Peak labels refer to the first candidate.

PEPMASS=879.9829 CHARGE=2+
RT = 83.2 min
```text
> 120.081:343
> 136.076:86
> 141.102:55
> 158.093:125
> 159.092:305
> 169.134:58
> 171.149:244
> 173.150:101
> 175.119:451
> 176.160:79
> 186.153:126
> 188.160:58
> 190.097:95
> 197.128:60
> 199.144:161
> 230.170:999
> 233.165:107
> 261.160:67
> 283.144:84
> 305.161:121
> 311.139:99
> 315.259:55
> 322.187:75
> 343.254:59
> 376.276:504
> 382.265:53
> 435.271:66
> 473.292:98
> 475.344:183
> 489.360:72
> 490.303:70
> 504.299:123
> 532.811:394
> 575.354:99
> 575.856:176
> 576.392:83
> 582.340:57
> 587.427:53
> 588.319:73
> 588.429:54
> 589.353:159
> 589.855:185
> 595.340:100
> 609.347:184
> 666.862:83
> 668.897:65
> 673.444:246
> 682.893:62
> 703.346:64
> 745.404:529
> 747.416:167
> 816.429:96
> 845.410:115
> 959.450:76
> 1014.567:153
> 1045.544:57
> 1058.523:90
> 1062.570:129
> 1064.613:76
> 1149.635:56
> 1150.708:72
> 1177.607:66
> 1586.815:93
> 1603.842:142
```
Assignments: 175.119 = y(1)+ +R; 322.187 = y(2)+ +F; 435.271 = y(3)+ +L; 582.340 = y(4)+ +F; 745.404 = y(5)+ +Y; 609.347 = y(7)++ +K[+229.1629]D; 666.862 = y(8)++ +D; 199.144 = b(2)+ +VV; 1014.567 = b(7)+; 158.093 = y(1)-NH3+; 305.161 = y(2)-NH3+; 171.149 = a(2)+; 588.319 = internal DDK[+229.1629]; 703.346 = internal DDK[+229.1629]D; 120.081 = Imm-F; 136.076 = Imm-Y; 230.170 = cleaved tag
Likeliest peptide: VVLDDK[+229.1629]DYFLFR - 0.99
Mods: a TMT 6/10/11-plex tag on K6 | Formula: C81[13C]4H128N17[15N]O22 | Calculated mass: 1757.9555 Da | Precursor error: -2.4 ppm | Share of listed intensity explained: 41% | Bonds covered: 8 of 11 | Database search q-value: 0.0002 | Residues the ladder does not order: L3-D4, K6-D7

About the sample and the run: The sample was sourced from Mus musculus. The digest was prepared with trypsin. What were the spectra measured on? Q Exactive HF.